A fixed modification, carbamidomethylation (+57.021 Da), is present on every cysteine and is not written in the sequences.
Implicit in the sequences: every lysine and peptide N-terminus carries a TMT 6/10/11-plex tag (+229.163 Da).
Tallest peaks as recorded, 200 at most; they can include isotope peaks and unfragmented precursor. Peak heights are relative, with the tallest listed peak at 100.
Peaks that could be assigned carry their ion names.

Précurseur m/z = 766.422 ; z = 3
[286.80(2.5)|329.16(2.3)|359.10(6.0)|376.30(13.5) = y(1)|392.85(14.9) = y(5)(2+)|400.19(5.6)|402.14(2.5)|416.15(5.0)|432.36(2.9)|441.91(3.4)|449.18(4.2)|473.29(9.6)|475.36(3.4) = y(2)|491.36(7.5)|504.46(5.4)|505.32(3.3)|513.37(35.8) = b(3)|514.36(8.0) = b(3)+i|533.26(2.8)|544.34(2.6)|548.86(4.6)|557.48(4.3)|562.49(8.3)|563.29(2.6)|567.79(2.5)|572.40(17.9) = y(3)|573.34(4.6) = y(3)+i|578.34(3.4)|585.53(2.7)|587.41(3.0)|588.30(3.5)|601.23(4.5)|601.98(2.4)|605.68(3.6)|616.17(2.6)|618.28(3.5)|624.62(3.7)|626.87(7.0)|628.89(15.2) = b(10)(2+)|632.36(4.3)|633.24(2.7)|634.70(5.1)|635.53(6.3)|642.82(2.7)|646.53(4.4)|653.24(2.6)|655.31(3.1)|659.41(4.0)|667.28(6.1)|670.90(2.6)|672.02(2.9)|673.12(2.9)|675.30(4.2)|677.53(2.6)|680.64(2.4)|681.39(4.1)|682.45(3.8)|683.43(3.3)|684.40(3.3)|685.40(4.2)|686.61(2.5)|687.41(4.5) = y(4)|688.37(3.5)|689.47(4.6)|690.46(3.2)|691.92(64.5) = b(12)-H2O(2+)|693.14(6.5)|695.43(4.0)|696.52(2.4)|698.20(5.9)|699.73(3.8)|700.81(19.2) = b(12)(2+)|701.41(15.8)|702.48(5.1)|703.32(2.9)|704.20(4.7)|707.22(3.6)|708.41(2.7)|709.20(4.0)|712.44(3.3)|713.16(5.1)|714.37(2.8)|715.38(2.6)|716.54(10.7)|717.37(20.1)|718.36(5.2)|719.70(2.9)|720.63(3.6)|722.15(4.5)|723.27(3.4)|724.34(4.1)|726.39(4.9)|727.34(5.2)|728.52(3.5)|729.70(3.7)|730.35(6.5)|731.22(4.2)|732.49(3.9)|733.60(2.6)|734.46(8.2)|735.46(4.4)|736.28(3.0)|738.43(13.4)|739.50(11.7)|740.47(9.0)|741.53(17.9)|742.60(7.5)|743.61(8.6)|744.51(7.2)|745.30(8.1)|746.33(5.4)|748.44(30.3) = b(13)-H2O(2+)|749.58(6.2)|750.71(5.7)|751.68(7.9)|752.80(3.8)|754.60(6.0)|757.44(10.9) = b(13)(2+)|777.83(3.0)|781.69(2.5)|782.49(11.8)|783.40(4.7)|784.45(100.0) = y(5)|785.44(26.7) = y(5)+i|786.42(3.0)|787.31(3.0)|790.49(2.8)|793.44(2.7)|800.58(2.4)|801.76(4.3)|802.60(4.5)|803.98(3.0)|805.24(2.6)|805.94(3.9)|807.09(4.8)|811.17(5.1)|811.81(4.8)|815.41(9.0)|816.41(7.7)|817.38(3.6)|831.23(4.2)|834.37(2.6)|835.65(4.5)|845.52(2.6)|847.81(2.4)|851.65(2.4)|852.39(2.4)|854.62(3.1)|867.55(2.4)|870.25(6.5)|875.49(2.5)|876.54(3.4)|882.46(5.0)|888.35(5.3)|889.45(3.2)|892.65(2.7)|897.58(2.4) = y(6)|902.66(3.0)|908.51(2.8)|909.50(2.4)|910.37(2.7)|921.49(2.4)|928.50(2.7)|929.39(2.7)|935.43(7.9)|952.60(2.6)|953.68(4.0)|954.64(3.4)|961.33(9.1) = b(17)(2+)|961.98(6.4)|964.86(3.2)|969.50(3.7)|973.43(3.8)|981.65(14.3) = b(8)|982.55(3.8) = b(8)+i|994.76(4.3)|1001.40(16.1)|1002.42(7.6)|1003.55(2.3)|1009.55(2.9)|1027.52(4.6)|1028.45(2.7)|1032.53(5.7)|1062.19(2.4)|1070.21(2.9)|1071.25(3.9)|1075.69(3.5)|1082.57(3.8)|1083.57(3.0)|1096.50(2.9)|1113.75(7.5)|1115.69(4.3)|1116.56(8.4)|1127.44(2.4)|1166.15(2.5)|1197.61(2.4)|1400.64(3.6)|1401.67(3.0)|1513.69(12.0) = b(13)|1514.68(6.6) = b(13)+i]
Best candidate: VAIPNSAVDCSGLPDPVK, probability 99%
Elemental formula: C95[13C]8H171N23[15N]2O31S | Monoisotopic mass: 2296.2503 Da | Protein: Endosome/lysosome-associated apoptosis and autophagy regulator family member 2 (Elapor2, Q3UZV7) | Residues: 81-98 | Protein's organism: Mus musculus | Order not fixed by the main ion series: V1-I3, P4-V8, D9-C10, S11-G12

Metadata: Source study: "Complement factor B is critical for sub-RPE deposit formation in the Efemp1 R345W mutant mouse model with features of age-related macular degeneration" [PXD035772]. Species of origin: Mus musculus. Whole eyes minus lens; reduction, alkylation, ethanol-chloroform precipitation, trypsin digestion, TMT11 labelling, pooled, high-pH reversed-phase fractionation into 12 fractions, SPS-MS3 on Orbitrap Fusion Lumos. Proteolysis was carried out with trypsin. Instrument used: Orbitrap Fusion Lumos. Fragmentation used: CID. Fragment tolerance: 0.5 m/z.